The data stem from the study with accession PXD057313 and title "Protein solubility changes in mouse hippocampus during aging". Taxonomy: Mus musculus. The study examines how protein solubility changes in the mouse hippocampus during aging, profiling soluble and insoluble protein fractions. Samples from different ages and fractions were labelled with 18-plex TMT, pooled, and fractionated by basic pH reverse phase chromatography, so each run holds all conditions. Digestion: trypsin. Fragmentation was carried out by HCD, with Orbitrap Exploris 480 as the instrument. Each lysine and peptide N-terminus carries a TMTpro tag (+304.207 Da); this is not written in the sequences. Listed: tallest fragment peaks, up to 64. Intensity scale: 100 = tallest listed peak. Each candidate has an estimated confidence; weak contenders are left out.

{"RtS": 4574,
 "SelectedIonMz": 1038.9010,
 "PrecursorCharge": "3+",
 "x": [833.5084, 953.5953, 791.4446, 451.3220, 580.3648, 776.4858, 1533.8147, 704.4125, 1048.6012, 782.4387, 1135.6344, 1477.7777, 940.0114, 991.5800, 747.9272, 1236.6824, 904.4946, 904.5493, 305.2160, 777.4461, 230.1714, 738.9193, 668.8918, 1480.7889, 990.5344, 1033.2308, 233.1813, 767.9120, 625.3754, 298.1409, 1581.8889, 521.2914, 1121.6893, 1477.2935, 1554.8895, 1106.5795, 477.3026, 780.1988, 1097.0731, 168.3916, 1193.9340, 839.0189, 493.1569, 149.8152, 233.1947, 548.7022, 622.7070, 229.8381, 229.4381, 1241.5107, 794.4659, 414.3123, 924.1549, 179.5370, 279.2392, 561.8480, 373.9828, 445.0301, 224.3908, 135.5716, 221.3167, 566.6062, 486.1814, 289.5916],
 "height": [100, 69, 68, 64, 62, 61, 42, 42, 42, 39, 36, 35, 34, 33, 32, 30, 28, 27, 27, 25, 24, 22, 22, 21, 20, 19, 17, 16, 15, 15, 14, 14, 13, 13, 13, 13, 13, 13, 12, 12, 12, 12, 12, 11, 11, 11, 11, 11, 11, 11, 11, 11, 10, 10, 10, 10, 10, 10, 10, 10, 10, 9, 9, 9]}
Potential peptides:
1. SEKPAQSASSPEATSGSAGPVEK	secure, 99%
Elemental formula: C114[13C]21H223N29[15N]6O47; Calculated mass: 3113.6662 Da; Source protein: Histone-lysine N-methyltransferase NSD3 (Nsd3, Q6P2L6); Residues: 552-574; Stretches of unproven order: S1-E2, P4-A5, P11-E12, P20-V21
Matched peaks: int PEA at 298.1409 | whole tag at 305.2160 | y1 at 451.3220 | b3(2+) at 477.3026 | b2 at 521.2914 | y2 at 580.3648 | b6(2+) at 625.3754 | b7(2+) at 668.8918 | b8(2+) at 704.4125 | b9-H2O(2+) at 738.9193 | b9(2+) at 747.9272 | y4 at 776.4858 | b10-H2O(2+) at 782.4387 | b10(2+) at 791.4446 | y5 at 833.5084 | b12(2+) at 904.4946 | y6 at 904.5493 | b13(2+) at 940.0114 | b3 at 953.5953 | b14(2+) at 990.5344 | y7 at 991.5800 | precursor-NH3(3+) at 1033.2308 | y8 at 1048.6012 | b17-H2O(2+) at 1097.0731 | b5 at 1121.6893 | y9 at 1135.6344 | y10 at 1236.6824 | y13 at 1533.8147 | b10 at 1581.8889